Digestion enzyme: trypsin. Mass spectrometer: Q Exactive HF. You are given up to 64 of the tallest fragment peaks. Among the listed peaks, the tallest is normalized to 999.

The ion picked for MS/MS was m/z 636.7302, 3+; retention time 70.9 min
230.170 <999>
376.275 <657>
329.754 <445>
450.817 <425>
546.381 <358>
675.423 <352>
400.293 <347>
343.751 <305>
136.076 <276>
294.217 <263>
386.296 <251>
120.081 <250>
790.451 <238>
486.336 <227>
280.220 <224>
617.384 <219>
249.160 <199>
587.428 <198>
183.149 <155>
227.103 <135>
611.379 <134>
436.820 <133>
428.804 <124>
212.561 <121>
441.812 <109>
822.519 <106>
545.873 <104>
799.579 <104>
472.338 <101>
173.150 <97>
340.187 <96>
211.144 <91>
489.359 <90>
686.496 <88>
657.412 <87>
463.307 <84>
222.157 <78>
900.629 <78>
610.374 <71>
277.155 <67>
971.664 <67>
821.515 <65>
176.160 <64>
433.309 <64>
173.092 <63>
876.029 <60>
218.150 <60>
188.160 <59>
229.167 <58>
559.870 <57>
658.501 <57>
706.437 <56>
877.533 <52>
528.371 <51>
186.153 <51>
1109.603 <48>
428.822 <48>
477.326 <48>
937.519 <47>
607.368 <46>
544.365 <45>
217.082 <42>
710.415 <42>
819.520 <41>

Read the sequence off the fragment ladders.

Precursor neutral mass is 1907.169 Da (m/z 636.7302, charge state 3+).

Series: y; read from: C-terminus; start: water plus a proton (19.018):
y1 376.275: +357.257 = K(+229.16)
y2 489.359: +113.084 = L/I
y3 546.381: +57.022 = G
y4 675.423: +129.042 = E
y5 790.451: +115.028 = perhaps D
y6 937.519: +147.068 = F
y8 1109.603: +172.084 = a gap, perhaps A + T
From the last y ion to the intact peptide (MH+): 798.57 = an unassigned stretch

b series read N-terminus first; origin at a proton (1.007):
b1 587.428: +586.421 = K(+229.16) with the terminal +229.16
b2 686.496: +99.068 = V
b3 799.579: +113.083 = L/I
b4 900.629: +101.050 = T
b5 971.664: +71.035 = A

Sequence with mass gaps: [+229.1629]-K[+229.1629]VLTAF[gap 115.028]EGLK[+229.1629]. Mass does not tell L from I, so L stands for either.

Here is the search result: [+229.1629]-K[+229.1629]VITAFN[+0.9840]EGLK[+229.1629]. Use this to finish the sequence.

115.028: N[+0.9840], 115.027 by calculation
The whole peptide comes to 1907.170 Da, against 1907.169 measured.

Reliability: 0.99
Explained peaks: 120.081 (Imm-F) | 173.092 (int. TA) | 230.170 (intact tag) | 294.217 (b1^2) | 343.751 (b2^2) | 376.275 (y1) | 400.293 (b3^2) | 441.812 (b4-18^2) | 450.817 (b4^2) | 477.326 (b5-18^2) | 486.336 (b5^2) | 489.359 (y2) | 528.371 (y3-18) | 546.381 (y3) | 559.870 (b6^2) | 587.428 (b1) | 617.384 (b7^2) | 657.412 (y4-18) | 658.501 (a2) | 675.423 (y4) | 686.496 (b2) | 710.415 (b9^2) | 790.451 (y5) | 799.579 (b3) | 900.629 (b4) | 937.519 (y6) | 971.664 (b5) | 1109.603 (y8)